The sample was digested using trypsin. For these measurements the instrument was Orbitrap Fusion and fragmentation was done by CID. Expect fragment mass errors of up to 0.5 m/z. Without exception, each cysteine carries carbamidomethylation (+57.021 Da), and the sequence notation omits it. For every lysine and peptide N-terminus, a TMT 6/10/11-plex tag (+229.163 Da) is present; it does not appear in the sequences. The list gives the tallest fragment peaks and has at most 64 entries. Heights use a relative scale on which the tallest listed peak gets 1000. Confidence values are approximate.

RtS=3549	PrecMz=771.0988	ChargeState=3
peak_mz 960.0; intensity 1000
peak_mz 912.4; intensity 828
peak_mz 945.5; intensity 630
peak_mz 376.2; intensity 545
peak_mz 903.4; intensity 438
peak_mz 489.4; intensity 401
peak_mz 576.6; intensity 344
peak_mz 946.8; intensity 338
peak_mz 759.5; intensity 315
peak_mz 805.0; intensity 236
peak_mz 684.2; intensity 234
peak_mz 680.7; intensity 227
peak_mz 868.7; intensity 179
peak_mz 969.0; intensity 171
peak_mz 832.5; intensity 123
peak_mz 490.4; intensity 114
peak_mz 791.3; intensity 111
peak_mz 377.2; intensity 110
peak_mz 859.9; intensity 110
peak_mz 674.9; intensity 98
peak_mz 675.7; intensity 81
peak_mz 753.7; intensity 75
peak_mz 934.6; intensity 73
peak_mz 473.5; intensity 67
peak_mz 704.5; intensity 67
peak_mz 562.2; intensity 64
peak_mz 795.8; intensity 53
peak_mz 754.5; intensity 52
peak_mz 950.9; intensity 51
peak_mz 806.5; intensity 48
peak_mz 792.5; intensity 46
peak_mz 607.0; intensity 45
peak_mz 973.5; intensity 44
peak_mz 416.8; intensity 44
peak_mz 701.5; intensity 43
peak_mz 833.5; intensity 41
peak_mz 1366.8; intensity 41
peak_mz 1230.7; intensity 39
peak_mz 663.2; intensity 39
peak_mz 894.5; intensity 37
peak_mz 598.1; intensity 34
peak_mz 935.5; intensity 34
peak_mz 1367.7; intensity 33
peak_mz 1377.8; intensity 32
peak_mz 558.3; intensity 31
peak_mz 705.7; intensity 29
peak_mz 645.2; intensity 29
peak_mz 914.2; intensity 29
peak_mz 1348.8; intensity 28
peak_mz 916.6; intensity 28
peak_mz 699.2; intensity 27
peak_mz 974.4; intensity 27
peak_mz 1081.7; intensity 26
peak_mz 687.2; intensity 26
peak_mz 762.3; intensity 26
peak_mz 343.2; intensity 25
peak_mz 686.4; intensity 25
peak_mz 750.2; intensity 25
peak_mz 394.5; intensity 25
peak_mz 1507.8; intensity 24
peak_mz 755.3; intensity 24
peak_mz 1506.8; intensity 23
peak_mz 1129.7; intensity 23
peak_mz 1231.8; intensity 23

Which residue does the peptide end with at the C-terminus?
K, lysine.

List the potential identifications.
LFPNMLPSTFETQSLK
Posterior probability: 99%

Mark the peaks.
* 912.4 = b14(2+)
* 945.5 = b6
* 376.2 = y1
* 489.4 = y2
* 576.6 = y3
* 684.2 = y10(2+)
* 680.7 = b10-18(2+)
* 868.7 = b13(2+)
* 969.0 = b15(2+)
* 832.5 = b5
* 377.2 = y1 M+1
* 859.9 = b13-18(2+) or b13-17(2+)
* 674.9 = y10-18(2+)
* 934.6 = y6
* 704.5 = y4
* 607.0 = b9-18(2+)
* 701.5 = b4
* 833.5 = b5 M+1
* 1366.8 = y10
* 1230.7 = b9
* 935.5 = y6 M+1
* 1367.7 = y10 M+1
* 1377.8 = b10
* 558.3 = y3-18
* 916.6 = y6-18
* 1081.7 = y7
* 343.2 = b1
* 686.4 = y4-18
* 1507.8 = b11 M+1
* 1506.8 = b11
* 1129.7 = b8
* 1231.8 = b9 M+1

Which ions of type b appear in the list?
b1, b4, b5, b6, b8, b9, b10, b11, b13, b14 and b15.

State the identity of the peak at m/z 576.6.
Assignment for m/z 576.6: y3, i.e. the last 3 residues (SLK), charge 1+.